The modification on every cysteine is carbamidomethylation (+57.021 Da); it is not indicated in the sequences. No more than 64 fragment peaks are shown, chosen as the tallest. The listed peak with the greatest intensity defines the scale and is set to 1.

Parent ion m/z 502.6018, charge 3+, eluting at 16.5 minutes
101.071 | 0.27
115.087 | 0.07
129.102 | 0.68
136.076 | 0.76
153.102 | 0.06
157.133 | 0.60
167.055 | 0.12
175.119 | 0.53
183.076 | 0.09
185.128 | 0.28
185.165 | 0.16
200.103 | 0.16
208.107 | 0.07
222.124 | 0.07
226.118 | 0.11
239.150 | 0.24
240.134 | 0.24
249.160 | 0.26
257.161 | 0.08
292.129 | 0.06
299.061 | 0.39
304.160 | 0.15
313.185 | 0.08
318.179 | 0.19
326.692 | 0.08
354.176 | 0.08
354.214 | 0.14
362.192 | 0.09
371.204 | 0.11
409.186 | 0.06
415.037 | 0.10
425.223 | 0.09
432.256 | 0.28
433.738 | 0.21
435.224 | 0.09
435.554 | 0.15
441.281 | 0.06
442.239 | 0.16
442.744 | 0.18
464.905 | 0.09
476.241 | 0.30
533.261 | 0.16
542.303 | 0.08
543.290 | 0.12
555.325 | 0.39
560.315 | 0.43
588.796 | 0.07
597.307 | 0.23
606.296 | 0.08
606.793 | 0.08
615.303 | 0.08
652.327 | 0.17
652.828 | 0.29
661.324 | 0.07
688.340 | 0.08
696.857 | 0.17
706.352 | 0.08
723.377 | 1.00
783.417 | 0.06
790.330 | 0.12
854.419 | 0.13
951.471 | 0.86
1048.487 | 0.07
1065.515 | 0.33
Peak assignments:
mz,ion
175.119,y1 +R
304.160,y2 +E
432.256,y3 +K
560.315,y4 +Q
723.377,y5 +Y
362.192,y5++
854.419,y6 +M
951.471,y7 +P
476.241,y7++
1065.515,y8 +N
533.261,y8++
597.307,y9++ +K
696.857,y11++ +AQ
464.905,y11+++
185.128,b2 +LA
313.185,b3 +Q
441.281,b4 +K
555.325,b5 +N
326.692,b6++ +P
783.417,b7 +M
542.303,y4-H2O
543.290,y4-NH3
706.352,y5-NH3
1048.487,y8-NH3
588.796,y9-NH3++
652.327,y10-H2O++
652.828,y10-NH3++
688.340,y11-NH3++
318.179,b6-NH3++
157.133,a2
200.103,int. AQ
257.161,int. QK
292.129,int. YQ
371.204,int. QKN
442.239,int. AQKN
101.071,immonium Q
136.076,immonium Y
Candidate peptides:
1. LAQKNPMYQKER [firm]
Formula: C65H108N20O19S; Calculated monoisotopic mass: 1504.7820 Da; Explained intensity: 69%; Backbone bonds with an ion: 11 of 11; Protein match: Splicing factor, proline- and glutamine-rich (SFPQ, P23246); Location: 463-474; Organism: Homo sapiens; Measured neutral mass: 1504.784 Da; Order taken from the database: none

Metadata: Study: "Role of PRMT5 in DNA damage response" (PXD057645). In terms of species, the sample is from Homo sapiens. The sample: treatment: untreated. Cleavage enzyme: trypsin. Measured on Orbitrap Exploris 240 (HCD).